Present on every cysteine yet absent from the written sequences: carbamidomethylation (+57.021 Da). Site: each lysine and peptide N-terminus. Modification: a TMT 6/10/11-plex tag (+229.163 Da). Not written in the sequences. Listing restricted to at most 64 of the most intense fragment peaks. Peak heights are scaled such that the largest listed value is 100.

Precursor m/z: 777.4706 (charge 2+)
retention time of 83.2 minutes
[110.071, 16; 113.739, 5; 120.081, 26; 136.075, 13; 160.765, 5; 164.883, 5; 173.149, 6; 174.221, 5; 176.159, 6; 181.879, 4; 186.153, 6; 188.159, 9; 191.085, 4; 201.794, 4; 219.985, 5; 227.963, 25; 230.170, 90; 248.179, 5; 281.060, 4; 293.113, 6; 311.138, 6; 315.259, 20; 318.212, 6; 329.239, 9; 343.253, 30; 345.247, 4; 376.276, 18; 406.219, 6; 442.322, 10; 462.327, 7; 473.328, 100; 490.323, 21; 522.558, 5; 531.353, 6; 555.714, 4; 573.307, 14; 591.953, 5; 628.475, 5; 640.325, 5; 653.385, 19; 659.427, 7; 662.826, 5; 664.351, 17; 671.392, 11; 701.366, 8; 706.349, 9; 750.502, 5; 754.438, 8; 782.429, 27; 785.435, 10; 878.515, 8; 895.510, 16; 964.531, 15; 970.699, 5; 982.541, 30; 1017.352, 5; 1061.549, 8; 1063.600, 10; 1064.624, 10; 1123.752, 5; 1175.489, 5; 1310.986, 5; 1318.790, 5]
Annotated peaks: 376.276 y1, 473.328 y2, 659.427 y4, 1064.624 y7, 343.253 b1, 490.323 b2, 653.385 b3, 782.429 b4, 895.510 b5, 982.541 b6, 964.531 b6-H2O, 1063.600 b7-H2O, 315.259 a1, 462.327 a2, 754.438 a4, 293.113 internal-YE, 311.138 internal-FY, 120.081 imm(F), 136.075 imm(Y), 230.170 whole tag
Peptide: LFYELSVPK [99%]
Modified residues: only the fixed ones
Chemical formula: C70[13C]8H122N12[15N]2O18
Theoretical neutral mass: 1552.9271 Da

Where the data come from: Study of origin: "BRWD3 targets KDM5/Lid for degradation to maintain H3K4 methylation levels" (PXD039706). Taxonomy: Drosophila melanogaster. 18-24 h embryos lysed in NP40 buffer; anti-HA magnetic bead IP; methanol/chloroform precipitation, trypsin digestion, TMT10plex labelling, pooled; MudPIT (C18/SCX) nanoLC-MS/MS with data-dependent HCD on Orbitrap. Conditions of this sample: material: embryos; time: 18-24 h after egg laying; extract: anti-HA immunoprecipitation; mixed conditions: BRWD3-HA IP and Oregon-R control IP, 3 replicates each. Enzymatic digestion was performed using trypsin. The peptide ions were fragmented by HCD; the mass spectrometer was Orbitrap Fusion.